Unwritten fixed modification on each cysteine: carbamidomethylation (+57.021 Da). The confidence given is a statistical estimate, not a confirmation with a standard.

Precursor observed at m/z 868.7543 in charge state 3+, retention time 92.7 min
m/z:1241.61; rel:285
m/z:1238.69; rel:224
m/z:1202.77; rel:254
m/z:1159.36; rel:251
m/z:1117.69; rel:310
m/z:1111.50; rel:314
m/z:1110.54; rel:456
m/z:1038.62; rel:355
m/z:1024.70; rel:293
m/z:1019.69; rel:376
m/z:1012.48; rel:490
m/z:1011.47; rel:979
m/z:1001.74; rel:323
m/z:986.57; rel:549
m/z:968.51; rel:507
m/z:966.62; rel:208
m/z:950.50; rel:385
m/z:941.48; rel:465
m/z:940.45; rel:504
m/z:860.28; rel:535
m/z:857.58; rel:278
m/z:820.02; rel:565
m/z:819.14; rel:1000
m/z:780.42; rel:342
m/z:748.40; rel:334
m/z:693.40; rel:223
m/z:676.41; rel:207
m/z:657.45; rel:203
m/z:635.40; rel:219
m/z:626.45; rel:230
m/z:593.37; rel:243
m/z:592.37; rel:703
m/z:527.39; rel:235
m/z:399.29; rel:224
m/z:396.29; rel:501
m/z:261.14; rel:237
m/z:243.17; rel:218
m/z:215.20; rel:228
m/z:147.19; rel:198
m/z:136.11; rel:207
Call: LESYFQSIPGIQMVACSTPYNAK
Chance of being right: 90%
PTMs: only the fixed ones; Elemental formula: C116H178N28O36S2; Precursor mass error: +0.4 ppm; Cleavages seen: 10 of 22; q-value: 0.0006
Assignments: 136.11 Y immonium, 147.19 y1, 215.20 a2, 243.17 b2, 592.37 y5, 593.37 y5 iso1, 676.41 y12-H2O^2+ or y6-NH3, 693.40 y6, 780.42 y7, 819.14 y15^2+, 940.45 y8, 950.50 b8-H2O, 968.51 b8, 1011.47 y9, 1012.48 y9 iso1, 1110.54 y10, 1111.50 y10 iso1, 1241.61 y11

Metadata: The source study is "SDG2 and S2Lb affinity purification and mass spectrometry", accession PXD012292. The sample analysed here came from Arabidopsis thaliana. Experimental condition: material: seedlings; time: 10 days old. The sample was digested using trypsin. For these measurements the instrument was Orbitrap Fusion. Fragment tolerance: 0.5 m/z.